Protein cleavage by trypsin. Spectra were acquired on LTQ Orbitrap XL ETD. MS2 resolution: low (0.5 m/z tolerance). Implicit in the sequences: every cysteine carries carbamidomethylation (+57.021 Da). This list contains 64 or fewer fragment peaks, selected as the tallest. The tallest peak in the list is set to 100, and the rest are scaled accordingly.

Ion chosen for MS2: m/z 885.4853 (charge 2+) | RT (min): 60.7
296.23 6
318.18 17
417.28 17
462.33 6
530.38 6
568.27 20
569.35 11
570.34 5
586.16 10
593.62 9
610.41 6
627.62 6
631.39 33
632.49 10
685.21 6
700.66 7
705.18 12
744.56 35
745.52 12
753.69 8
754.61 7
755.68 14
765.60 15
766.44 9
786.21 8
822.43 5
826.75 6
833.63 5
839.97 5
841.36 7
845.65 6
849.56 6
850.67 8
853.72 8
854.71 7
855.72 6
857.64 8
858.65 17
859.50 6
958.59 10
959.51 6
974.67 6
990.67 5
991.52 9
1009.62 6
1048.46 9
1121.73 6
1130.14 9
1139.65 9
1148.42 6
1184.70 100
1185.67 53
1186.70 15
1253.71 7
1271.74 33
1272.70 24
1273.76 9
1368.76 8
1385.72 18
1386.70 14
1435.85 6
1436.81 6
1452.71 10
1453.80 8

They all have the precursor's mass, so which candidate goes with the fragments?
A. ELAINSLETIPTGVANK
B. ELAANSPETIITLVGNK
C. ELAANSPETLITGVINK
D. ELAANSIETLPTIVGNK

(B)
Totals of matched b and y ions: 0 for A, 13 for B, 10 for C and 11 for D.

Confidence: confident
Marked peaks:
296.23 b3-H2O
318.18 y3
417.28 y4
530.38 y5
568.27 b6-H2O
586.16 b6
631.39 y6
632.49 y6 13C
744.56 y7
745.52 y7 13C
857.64 y8
958.59 y9
959.51 y9 13C
1009.62 b10-NH3
1121.73 b11-H2O
1139.65 b11
1184.70 y11
1185.67 y11 13C
1253.71 y12-H2O
1271.74 y12
1272.70 y12 13C
1368.76 y13-NH3
1385.72 y13
1386.70 y13 13C
1435.85 b14-NH3
1436.81 b14-NH3 13C
1452.71 b14
1453.80 b14 13C